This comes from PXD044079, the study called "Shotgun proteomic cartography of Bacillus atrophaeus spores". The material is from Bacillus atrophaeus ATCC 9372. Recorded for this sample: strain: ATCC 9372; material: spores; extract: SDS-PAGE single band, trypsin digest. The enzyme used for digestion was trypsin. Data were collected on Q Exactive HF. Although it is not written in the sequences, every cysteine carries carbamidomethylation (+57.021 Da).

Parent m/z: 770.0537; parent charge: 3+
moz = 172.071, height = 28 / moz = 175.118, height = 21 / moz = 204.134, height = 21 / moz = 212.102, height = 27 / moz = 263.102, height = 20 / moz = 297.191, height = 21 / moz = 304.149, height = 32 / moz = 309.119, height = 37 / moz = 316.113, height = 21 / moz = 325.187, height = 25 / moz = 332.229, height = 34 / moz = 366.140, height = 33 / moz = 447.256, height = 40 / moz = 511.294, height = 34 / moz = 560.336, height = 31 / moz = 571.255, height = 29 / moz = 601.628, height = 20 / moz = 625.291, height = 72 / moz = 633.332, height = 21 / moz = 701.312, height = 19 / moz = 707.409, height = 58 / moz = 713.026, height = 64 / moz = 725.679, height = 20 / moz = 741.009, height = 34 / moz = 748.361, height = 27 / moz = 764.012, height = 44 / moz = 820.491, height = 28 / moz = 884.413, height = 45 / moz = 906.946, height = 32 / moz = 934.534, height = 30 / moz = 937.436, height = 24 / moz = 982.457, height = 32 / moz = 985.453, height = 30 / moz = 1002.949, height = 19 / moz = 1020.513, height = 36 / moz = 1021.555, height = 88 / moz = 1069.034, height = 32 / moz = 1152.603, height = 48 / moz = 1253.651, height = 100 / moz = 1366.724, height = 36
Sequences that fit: {"GNPGGLMDEAITMSNLFIDKGK": 0.90}
Modifications: none; Chemical formula: C99H162N26O33S2; Precursor mass error: +6.7 ppm; Intensity explained: 62%; Bonds covered: 14 of 21; Protein's organism: Bacillus atrophaeus; Precursor neutral mass: 2307.139 Da; Order taken from the database: G1-N2, G4-L6, M7-A10, G21-K22
Identified fragments: 172.071 b2; 204.134 y2; 212.102 internal-NP; 309.119 b4-NH3; 316.113 internal-DEA; 325.187 internal-PGGL; 332.229 y3; 366.140 b5-NH3; 447.256 y4; 560.336 y5; 571.255 internal-PGGLMD; 707.409 y6; 713.026 y20 3+; 820.491 y7; 906.946 y16 2+; 934.534 y8; 1020.513 y19 2+; 1021.555 y9; 1069.034 y20 2+; 1152.603 y10; 1253.651 y11; 1366.724 y12